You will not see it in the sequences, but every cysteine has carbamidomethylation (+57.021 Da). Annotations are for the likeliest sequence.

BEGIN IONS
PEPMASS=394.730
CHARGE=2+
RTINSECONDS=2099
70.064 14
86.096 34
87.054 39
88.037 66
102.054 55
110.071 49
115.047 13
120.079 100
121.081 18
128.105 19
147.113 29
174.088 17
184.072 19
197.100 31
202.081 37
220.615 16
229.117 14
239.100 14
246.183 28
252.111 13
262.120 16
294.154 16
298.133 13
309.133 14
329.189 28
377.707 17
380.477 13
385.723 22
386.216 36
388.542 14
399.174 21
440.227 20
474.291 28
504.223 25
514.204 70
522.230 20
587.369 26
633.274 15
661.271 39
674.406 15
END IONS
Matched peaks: imm. L/I (86.096), a1 (87.054), y1 (147.113), a2 (174.088), b2-H2O (184.072), b2 (202.081), y2 (246.183), y6-NH3(2+) (329.189), precursor-H2O(2+) (385.723), precursor-NH3(2+) (386.216), y4 (474.291), y5 (587.369), y6 (674.406)
Sequence: NSLDIVK, near certain, 99%
Matched intensity: 33%
Protein's organism: Haloferax mediterranei
Measured neutral mass: 787.445 Da
Stretches of unproven order: D4-I5
Apparently also in the isolation window: HNFDFEAM(ox)R (3+), giving b3 (399.174), b4 (514.204), y4 (522.230), b5 (661.271)

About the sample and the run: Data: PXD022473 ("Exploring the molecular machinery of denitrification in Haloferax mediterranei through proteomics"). The analysed material came from Haloferax mediterranei ATCC 33500. Peptides were generated by digestion with trypsin. Which fragmentation method? CID.